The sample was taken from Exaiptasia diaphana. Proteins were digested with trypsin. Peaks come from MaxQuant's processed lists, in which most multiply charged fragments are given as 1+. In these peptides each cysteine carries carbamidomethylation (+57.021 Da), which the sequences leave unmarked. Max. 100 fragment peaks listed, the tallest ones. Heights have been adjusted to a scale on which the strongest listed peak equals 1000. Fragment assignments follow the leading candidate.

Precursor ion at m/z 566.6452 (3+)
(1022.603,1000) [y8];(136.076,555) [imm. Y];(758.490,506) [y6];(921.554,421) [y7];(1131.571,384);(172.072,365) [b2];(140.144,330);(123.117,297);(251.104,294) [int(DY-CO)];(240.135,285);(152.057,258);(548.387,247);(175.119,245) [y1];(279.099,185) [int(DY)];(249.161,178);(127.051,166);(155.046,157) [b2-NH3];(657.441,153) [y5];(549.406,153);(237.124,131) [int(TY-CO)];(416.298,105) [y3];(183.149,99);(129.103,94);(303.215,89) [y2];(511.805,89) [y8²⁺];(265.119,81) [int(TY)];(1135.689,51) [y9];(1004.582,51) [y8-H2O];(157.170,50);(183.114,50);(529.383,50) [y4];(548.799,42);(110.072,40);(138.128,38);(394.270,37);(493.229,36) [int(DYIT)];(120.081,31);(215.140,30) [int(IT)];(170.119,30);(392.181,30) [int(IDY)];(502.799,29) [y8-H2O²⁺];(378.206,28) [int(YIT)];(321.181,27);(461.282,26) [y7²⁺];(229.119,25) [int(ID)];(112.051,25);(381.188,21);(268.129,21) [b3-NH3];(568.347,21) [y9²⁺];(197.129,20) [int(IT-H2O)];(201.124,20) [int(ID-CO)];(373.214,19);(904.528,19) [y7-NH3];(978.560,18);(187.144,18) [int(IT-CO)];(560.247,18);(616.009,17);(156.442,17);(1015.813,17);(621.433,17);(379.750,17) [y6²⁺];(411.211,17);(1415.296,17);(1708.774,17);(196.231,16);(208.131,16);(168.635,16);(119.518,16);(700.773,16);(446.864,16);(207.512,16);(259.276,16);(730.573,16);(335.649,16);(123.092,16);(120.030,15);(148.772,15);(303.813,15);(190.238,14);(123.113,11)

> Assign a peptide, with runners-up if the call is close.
{"GNIDYITYTQILKR": "very strong, 99%"}